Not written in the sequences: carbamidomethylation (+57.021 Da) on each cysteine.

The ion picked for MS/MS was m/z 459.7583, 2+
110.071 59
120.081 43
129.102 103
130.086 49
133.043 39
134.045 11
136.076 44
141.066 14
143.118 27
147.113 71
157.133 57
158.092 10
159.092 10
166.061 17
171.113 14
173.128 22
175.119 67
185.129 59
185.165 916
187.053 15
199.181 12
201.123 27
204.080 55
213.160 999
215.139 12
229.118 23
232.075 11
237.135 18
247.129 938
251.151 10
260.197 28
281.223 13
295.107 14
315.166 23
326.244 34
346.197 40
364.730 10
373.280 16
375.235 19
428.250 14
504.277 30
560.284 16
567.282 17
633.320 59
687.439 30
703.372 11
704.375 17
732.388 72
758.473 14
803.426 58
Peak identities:
147.113 y1
260.197 y2
373.280 y3
687.439 y6
758.473 y7
232.075 b2
129.102 y1-H2O
130.086 y1-NH3
133.043 a1
204.080 a2
134.045 a1 13C
Assignment: CANSILIK (90%)
Monoisotopic mass: 917.5004 Da
Bond coverage: 5 of 7

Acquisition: Digestion protease: trypsin. Mass spectrometer: Orbitrap Exploris 480. Fragmentation method: HCD.